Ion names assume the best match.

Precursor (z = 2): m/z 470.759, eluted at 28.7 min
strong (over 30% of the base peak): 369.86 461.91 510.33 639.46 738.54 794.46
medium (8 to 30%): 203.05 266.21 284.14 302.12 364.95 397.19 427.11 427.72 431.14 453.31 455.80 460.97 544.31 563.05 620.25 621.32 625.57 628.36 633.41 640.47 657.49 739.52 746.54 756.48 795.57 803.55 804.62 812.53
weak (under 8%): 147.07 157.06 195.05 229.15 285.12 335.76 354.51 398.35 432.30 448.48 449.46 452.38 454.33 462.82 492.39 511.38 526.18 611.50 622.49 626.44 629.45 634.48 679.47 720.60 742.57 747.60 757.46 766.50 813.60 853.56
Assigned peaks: {"147.07": "y1+ +K", "397.19": "y3+ +LH", "510.33": "y4+ +I", "639.46": "y5+ +E", "738.54": "y6+ +V", "369.86": "y6++", "853.56": "y7+ +D", "203.05": "b2+ +SD", "302.12": "b3+ +V", "431.14": "b4+ +E", "544.31": "b5+ +I", "657.49": "b6+ +L", "794.46": "b7+ +H", "266.21": "y2-H2O+", "492.39": "y4-H2O+", "621.32": "y5-H2O+", "720.60": "y6-H2O+", "526.18": "b5-H2O+", "766.50": "a7+", "284.14": "y2+ or b3-H2O+", "461.91": "parent-H2O++", "398.35": "y3+ iso1", "432.30": "b4+ iso1", "511.38": "y4+ iso1", "640.47": "y5+ iso1", "739.52": "y6+ iso1", "795.57": "b7+ iso1"}
Putative peptide: SDVEILHK - 99%
Molecular formula: C41H69N11O14 | Theoretical neutral mass: 939.5025 Da | Intensity explained: 65% | Bonds covered: 7 of 7 | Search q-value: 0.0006 | Termini: one end was not made by the enzyme | Stretches of unproven order: none

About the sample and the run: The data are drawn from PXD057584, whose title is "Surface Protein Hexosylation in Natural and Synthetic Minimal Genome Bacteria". Species listed for the study: Mycoplasmoides genitalium G37 and Mycoplasma mycoides subsp. capri str. GM12. Experimental condition: strain: JCVI-Syn3A; material: membrane-enriched cell fraction; genotype: synthetic minimal genome; medium: SP4 medium with 3 mg/mL maltose; time: stationary phase; extract: trypsin/Lys-C digest, C18 cleanup. Enzyme used for proteolysis: trypsin. Measured on LTQ Orbitrap Velos Pro. Low-resolution MS/MS; allow 0.5 m/z on fragment masses.